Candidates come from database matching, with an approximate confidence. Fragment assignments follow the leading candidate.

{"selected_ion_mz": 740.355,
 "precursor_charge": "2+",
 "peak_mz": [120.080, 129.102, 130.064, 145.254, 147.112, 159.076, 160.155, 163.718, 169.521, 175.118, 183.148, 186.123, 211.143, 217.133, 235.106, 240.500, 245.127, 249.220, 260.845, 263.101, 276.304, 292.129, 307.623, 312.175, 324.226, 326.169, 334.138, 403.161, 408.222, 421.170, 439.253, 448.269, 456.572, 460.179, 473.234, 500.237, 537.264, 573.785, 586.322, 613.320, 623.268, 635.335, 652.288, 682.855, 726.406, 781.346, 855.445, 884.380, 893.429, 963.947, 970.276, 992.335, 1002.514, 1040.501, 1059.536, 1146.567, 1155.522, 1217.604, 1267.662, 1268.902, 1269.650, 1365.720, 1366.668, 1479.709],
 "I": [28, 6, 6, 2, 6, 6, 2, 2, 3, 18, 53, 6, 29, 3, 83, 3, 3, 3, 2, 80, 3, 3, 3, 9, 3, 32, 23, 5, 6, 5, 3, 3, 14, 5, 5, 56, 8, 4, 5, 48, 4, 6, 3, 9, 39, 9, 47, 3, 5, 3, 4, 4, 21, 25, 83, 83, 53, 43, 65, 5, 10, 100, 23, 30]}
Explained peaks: imm(F) (120.080) | int(AS) (159.076) | y1 (175.118) | a2 (235.106) | b2 (263.101) | int(SGF) (292.129) | y2 (312.175) | b3 (334.138) | b4-H2O (403.161) | b4 (421.170) | b5-H2O (460.179) | y4 (500.237) | y10++ (573.785) | y5 (613.320) | y6 (726.406) | y7 (855.445) | y8 (1002.514) | y9 (1059.536) | y10 (1146.567) | y11 (1217.604)
Peptide candidates:
1. DFASGFELLGMHR | very strong
Modifications: none
Molecular formula: C66H98N18O19S
Monoisotopic mass: 1478.6976 Da
Bonds covered: 10 of 12
Precursor neutral mass: 1478.695 Da
Order not shown by the fragments: D1-F2, G10-M11

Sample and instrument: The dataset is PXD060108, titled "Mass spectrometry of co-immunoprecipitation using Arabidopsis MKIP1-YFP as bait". Sampled organism(s): Arabidopsis thaliana. Conditions of this sample: strain: Col-0; extract: anti-YFP co-immunoprecipitate. enzyme=trypsin. Mass spectrometer: Q Exactive. Peaks come from MaxQuant's processed lists, in which most multiply charged fragments are given as 1+.